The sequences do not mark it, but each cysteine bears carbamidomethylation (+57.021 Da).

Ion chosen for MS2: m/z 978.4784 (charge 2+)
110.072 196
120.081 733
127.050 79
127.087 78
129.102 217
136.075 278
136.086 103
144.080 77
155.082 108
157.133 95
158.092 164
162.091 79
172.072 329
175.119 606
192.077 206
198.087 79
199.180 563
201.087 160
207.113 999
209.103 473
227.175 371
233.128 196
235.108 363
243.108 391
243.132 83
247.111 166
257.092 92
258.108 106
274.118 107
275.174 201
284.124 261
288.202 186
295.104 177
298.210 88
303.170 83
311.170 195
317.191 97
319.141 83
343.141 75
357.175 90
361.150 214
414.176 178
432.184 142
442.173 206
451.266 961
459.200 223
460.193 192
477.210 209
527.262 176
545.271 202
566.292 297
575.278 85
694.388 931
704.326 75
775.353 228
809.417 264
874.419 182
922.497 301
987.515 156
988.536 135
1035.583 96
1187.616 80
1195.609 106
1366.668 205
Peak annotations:
- y1, 175.119
- y2, 288.202
- y3, 451.266
- y4, 566.292
- y5, 694.388
- y6, 809.417
- y7, 922.497
- y8, 1035.583
- y9, 1195.609
- y11, 1366.668
- b2, 235.108
- b5, 477.210
- y1-NH3, 158.092
- b3-H2O, 274.118
- b5-H2O, 459.200
- a2, 207.113
- int GN, 172.072
- int IL-CO, 199.180
- int IL, 227.175
- int GNA, 243.108
- int FGN, 319.141
- F immonium, 120.081
- Y immonium, 136.075
Shortlist:
1. SFGNALGNCILDKDYLR (90%)
PTMs: only the fixed ones | Molecular formula: C85H134N24O27S | Monoisotopic mass: 1954.9571 Da | Explained intensity: 59% | Cleavages seen: 12 of 16 | Organism: Homo sapiens | Order taken from the database: S1-F2, G3-A5, G7-N8

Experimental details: The sample analysed here came from Homo sapiens. Conditions of this sample: strain: HEK293T; material: cells; genotype: control shRNA; treatment: RAD52-FLAG bait; extract: anti-FLAG immunoprecipitation. Digested with trypsin. Which instrument and fragmentation? Q Exactive and HCD.